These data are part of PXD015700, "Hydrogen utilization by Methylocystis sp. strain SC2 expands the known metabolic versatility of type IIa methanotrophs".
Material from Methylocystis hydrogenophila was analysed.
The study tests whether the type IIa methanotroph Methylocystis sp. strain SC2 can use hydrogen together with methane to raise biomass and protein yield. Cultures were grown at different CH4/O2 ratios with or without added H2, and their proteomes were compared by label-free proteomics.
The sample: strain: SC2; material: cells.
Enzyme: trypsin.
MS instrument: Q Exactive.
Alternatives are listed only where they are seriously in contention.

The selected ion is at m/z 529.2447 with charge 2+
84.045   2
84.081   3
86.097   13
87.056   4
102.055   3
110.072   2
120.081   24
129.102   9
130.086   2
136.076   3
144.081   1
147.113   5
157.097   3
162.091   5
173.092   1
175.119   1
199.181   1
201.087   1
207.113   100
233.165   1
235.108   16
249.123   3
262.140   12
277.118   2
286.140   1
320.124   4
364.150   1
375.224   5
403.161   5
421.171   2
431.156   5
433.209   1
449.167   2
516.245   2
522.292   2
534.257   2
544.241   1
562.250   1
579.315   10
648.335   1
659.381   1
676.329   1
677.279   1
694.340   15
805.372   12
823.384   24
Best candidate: SFEDGFIDK
Conf.: almost certain, 99%
PTMs: none
Precursor mass error: -1.5 ppm
Intensity explained: 85%
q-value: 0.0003
Neutral mass: 1056.475 Da
Order not fixed by the main ion series: S1-F2
Ions assigned:
84.045   2 "imm E-H2O"
84.081   3 "imm K-NH3"
86.097   13 "imm L/I"
87.056   4 "n/a"
102.055   3 "imm E"
110.072   2 "n/a"
120.081   24 "imm F"
129.102   9 "y1-H2O"
130.086   2 "y1-NH3"
136.076   3 "n/a"
144.081   1 "n/a"
147.113   5 "y1"
157.097   3 "n/a"
162.091   5 "n/a"
173.092   1 "n/a"
175.119   1 "n/a"
199.181   1 "n/a"
201.087   1 "n/a"
207.113   100 "a2"
233.165   1 "n/a"
235.108   16 "b2"
249.123   3 "internal FE-CO"
262.140   12 "y2"
277.118   2 "internal FE"
286.140   1 "n/a"
320.124   4 "internal DGF"
364.150   1 "b3"
375.224   5 "y3"
403.161   5 "n/a"
421.171   2 "n/a"
431.156   5 "n/a"
433.209   1 "internal DGFI"
449.167   2 "internal FEDG"
516.245   2 "n/a"
522.292   2 "y4"
534.257   2 "n/a"
544.241   1 "n/a"
562.250   1 "n/a"
579.315   10 "y5"
648.335   1 "n/a"
659.381   1 "n/a"
676.329   1 "y6-H2O"
677.279   1 "n/a"
694.340   15 "y6"
805.372   12 "y7-H2O"
823.384   24 "y7"